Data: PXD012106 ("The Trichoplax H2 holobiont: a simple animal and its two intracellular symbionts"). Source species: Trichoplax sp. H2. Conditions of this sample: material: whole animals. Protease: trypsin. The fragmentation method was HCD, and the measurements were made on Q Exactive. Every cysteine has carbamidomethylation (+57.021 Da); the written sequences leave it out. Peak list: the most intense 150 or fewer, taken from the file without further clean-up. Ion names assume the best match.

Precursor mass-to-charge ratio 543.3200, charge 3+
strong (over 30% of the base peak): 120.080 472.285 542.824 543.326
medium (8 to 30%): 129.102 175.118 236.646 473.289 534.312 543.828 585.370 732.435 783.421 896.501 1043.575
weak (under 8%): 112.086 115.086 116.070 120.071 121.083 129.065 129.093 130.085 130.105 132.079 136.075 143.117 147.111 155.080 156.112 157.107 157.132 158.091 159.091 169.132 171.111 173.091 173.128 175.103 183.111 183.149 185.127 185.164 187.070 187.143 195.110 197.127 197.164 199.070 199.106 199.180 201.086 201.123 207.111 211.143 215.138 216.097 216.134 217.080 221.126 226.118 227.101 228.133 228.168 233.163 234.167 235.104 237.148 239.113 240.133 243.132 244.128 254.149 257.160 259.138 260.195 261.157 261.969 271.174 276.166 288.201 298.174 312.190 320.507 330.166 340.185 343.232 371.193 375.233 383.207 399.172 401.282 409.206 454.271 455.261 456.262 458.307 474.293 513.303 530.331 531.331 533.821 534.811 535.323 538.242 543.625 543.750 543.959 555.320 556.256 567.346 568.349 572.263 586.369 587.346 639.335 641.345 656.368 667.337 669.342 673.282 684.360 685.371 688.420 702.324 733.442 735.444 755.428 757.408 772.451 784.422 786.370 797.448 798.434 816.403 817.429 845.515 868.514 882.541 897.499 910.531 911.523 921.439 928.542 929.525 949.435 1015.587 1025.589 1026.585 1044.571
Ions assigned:
  112.086 imm R-NH3
  120.080 imm F
  121.083 imm F isotope
  157.107 y1-H2O
  158.091 y1-NH3
  169.132 internal VP-CO
  173.128 internal LS-CO
  175.118 y1
  183.111 internal LS-H2O
  197.127 internal VP
  199.070 internal SE-H2O
  199.106 internal PE-CO
  201.123 internal LS
  211.143 b2-NH3
  215.138 internal EL-CO
  217.080 internal SE
  227.101 internal PE
  228.133 y4-NH3²⁺
  228.168 b2
  233.163 internal IF-CO
  234.167 internal IF-CO isotope
  236.646 y4²⁺
  237.148 y4²⁺ isotope
  243.132 internal EL
  259.138 y2-NH3
  261.157 internal IF
  276.166 y2
  298.174 internal PVT
  330.166 internal ELS
  340.185 internal PEL
  375.233 y3
  383.207 b7-H2O²⁺
  454.271 y4-H2O
  455.261 y4-NH3
  456.262 y4-NH3 isotope
  472.285 y4
  473.289 y4 isotope
  474.293 y4 2nd isotope
  556.256 internal PELSE
  567.346 b5
  568.349 b5 isotope
  585.370 y5
  586.369 y5 isotope
  669.342 internal PELSEI
  732.435 y6
  733.442 y6 isotope
  755.428 a7
  783.421 b7
  784.422 b7 isotope
  845.515 y7
  868.514 a8
  896.501 b8
  897.499 b8 isotope
  1043.575 b9
  1044.571 b9 isotope
Rank 1: KVPELSEIFIPVTR (0.99)
Modifications: none; Chemical formula: C76H126N18O21; Calculated monoisotopic mass: 1626.9345 Da; Precursor mass error: +2.3 ppm; Explained intensity: 49%; Stretches of unproven order: K1-V2, P3-L5, S6-E7